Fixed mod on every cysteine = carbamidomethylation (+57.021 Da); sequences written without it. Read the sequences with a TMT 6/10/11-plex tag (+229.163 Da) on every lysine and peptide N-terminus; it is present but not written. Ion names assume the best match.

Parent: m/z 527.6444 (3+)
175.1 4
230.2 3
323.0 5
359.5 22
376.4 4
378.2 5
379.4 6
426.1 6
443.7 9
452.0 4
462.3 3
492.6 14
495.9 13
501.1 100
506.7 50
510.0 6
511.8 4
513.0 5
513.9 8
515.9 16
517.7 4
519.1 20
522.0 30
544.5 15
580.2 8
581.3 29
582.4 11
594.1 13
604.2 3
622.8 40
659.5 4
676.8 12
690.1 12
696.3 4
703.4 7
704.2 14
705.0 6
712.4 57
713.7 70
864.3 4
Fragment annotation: [(501.1, "b_5++"), (622.8, "b_8++"), (522.0, "p-H2O+++"), (581.3, "y_5"), (544.5, "b_6++"), (704.2, "b_9++"), (594.1, "b_7++"), (582.4, "y_5 isotope"), (443.7, "b_4++"), (379.4, "b_3++"), (323.0, "b_2++"), (378.2, "y_3-NH3"), (175.1, "y_1"), (696.3, "y_6")]
Leading candidate: GKLQDSVGYR - 99%
Modified residues: only the fixed ones | Mass error: +1.6 ppm | Explained intensity: 44% | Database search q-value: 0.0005 | Source protein: Microsomal triglyceride transfer protein large subunit (MTTP, P55157) | Order taken from the database: G1-K2

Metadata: Sampled organism(s): Homo sapiens. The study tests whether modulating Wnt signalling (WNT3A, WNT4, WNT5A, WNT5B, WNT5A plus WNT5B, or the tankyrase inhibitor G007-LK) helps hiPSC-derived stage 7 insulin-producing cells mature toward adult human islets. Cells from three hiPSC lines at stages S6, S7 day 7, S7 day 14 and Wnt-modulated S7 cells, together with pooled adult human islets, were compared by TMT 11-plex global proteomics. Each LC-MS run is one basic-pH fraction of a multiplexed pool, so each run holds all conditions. Conditions of this sample: run type: fraction series; material: hiPSC-derived pancreatic endocrine cells and adult pancreatic islets (mixed in TMT pool); extract: basic pH reversed-phase peptide fraction. The proteins underwent trypsin digestion. Instrument: Orbitrap Fusion; fragmentation: CID. Fragments were measured at unit resolution, so match them within 0.5 m/z.